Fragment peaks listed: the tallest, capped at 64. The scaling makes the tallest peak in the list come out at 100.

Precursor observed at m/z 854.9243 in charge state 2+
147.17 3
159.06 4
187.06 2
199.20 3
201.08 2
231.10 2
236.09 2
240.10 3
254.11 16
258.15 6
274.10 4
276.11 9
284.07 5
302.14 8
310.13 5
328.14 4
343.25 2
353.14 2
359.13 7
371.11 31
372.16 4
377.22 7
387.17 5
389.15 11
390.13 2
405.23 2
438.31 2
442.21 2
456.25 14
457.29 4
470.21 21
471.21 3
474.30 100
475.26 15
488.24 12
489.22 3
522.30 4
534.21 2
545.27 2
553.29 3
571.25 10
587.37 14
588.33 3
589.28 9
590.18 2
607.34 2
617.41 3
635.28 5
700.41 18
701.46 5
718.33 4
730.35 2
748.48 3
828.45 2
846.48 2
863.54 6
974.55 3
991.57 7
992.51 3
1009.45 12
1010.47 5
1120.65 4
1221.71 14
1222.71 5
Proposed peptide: [Formyl]-SWSVTEQYLIPTEK
Probability correct: 90%
Also possible: none close
Mods: formylation on the N-terminus; Chemical formula: C78H117N17O26; Precursor error: -0.9 ppm; Intensity explained: 80%; Source protein: Endoglucanase F (celCCF, P37698); Organism: Ruminiclostridium cellulolyticum
Peak identities: y4 (474.30), b3-H2O (371.11), b4-H2O (470.21), y6 (700.41), y4 M+1 (475.26), y4-H2O (456.25), y5 (587.37), y10 (1221.71), b4 (488.24), b8 (1009.45), b3 (389.15), b5-H2O (571.25), b5 (589.28), y2 (276.11), b2 (302.14), y3-H2O (359.13), y3 (377.22), y8 (991.57), y2-H2O (258.15), y7 (863.54), b2-H2O (284.07), y10 M+1 (1222.71), b8 M+1 (1010.47), y6 M+1 (701.46), a2 (274.10), y9 (1120.65), imm. W (159.06), b6 (718.33), y8-NH3 (974.55), y1 (147.17), y5 M+1 (588.33), b4 M+1 (489.22), b5 M+1 (590.18), b7-H2O (828.45), b3 M+1 (390.13)

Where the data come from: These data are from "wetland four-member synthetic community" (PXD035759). Enzyme used for proteolysis: trypsin. Tandem mass spectra were obtained on LTQ Orbitrap Elite by means of HCD fragmentation. Fragments were measured at unit resolution, so match them within 0.5 m/z.